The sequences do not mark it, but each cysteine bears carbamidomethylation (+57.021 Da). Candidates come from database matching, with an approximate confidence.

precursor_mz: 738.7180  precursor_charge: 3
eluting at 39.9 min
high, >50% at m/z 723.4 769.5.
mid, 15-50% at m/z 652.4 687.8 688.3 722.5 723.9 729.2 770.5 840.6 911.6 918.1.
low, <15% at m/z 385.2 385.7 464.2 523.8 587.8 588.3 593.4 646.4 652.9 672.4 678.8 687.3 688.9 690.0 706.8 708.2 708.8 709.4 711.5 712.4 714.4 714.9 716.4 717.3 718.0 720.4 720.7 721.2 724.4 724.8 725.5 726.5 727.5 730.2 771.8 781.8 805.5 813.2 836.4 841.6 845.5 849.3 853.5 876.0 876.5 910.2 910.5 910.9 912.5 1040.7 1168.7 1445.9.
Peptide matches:
#1 PGPPDEKDPLGAEAAPGALGQVK (0.90)
Error: -0.3 ppm
Explained intensity: 48%
Bond coverage: 9 of 22
Neutral mass: 2213.132 Da
Peptide ends: one end was not made by the enzyme
Order not shown by the fragments: P1-D5, K7-D8, P9-L10, G11-A12, G17-K23
Assignments: 464.2 b5, 523.8 b10(2+), 587.8 b12(2+), 593.4 b6, 652.4 b13(2+), 672.4 y7, 688.3 b14(2+), 690.0 y15(2+), 723.4 b15(2+), 769.5 y8, 770.5 y8 13C, 836.4 b8, 840.6 y9, 841.6 y9 13C, 876.0 y18(2+), 911.6 y10, 912.5 y10 13C, 1040.7 y11, 1168.7 y13, 1445.9 b15

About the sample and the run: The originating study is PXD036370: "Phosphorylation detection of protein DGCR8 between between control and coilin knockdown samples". The material is from Homo sapiens. Experimental condition: material: DGCR8 protein gel band; genotype: control; extract: in-gel tryptic digest. Digested with trypsin. Instrument: Orbitrap Fusion (fragmentation by CID). Fragment masses are of low resolution, good to about 0.5 m/z.